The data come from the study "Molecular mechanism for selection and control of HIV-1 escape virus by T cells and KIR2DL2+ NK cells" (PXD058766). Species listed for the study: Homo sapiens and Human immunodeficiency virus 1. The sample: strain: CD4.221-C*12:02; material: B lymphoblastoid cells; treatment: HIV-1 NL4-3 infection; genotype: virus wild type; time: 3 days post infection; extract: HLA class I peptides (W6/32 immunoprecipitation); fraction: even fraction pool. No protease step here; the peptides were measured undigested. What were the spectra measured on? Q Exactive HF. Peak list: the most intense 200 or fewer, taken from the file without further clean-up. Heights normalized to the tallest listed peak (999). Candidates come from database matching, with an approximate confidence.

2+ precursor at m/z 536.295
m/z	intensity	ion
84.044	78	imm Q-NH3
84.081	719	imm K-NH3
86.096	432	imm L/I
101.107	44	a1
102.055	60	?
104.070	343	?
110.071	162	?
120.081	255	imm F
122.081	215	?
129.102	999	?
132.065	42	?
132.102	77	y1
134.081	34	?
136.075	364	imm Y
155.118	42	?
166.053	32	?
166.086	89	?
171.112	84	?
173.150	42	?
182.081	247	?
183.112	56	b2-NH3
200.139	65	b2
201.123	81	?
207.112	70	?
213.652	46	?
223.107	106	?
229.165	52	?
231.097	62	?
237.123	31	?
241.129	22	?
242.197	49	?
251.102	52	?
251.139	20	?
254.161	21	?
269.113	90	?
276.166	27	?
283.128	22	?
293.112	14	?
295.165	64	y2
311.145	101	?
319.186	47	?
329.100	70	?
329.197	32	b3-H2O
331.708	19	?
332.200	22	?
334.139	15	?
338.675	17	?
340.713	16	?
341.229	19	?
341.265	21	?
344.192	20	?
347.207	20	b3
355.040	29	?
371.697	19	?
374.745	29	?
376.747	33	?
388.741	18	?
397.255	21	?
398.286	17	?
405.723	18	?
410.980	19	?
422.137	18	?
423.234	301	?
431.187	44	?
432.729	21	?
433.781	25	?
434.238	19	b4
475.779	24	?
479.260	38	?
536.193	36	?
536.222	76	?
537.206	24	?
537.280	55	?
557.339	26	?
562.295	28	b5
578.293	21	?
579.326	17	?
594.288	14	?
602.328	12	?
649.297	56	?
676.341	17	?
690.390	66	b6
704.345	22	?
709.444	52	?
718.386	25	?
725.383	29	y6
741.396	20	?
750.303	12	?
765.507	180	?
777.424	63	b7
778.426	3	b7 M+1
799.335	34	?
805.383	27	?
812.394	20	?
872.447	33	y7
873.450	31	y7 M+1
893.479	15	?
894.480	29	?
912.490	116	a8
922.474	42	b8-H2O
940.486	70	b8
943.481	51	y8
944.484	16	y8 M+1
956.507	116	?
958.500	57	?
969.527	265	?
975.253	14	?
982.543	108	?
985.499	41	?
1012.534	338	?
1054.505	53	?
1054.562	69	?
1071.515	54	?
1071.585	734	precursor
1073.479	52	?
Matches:
* KAFSQKSYL (near certain)
Intensity explained: 36%
Backbone bonds with an ion: 8 of 8
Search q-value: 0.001
Observed mass: 1070.575 Da
Stretches of unproven order: none